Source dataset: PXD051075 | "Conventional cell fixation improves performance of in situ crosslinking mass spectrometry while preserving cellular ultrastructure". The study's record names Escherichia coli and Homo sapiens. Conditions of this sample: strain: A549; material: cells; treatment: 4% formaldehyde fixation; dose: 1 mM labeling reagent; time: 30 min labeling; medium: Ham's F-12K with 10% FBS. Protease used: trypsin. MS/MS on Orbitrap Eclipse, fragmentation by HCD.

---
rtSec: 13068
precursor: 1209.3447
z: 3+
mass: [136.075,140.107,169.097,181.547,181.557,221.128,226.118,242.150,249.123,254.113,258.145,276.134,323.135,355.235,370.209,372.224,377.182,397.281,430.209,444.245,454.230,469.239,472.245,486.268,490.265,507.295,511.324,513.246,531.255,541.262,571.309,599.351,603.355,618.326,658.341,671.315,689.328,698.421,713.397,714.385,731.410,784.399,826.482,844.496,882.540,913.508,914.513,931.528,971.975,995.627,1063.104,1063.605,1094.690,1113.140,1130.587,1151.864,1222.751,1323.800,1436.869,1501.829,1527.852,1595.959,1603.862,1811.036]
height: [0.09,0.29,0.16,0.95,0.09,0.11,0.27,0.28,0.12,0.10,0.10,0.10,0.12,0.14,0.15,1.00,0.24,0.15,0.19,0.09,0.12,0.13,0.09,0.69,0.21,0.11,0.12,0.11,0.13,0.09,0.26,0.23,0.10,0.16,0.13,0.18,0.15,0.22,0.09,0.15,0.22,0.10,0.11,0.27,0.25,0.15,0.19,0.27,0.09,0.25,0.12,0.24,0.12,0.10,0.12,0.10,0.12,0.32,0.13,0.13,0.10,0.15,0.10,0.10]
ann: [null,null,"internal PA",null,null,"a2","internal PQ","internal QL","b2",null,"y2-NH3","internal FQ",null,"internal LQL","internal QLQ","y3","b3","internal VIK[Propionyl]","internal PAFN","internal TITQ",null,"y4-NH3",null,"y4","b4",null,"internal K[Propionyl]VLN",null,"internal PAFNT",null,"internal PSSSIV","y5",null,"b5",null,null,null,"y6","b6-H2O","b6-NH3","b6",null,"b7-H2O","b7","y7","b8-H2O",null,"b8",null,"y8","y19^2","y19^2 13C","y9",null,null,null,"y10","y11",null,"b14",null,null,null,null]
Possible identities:
1. TFQLQLLSPSSSIVPAFNTGTITQVIK[Propionyl]VLNPQK [good]
Monoisotopic mass: 3625.0131 Da | Precursor error: -0.2 ppm | Cleavages seen: 17 of 32 | Protein: AP-1 complex subunit gamma-1 (AP1G1, O43747) | Location: 757-789 | Precursor neutral mass: 3625.012 Da | Order not fixed by the main ion series: T1-F2, P9-V14, P15-I22, P31-K33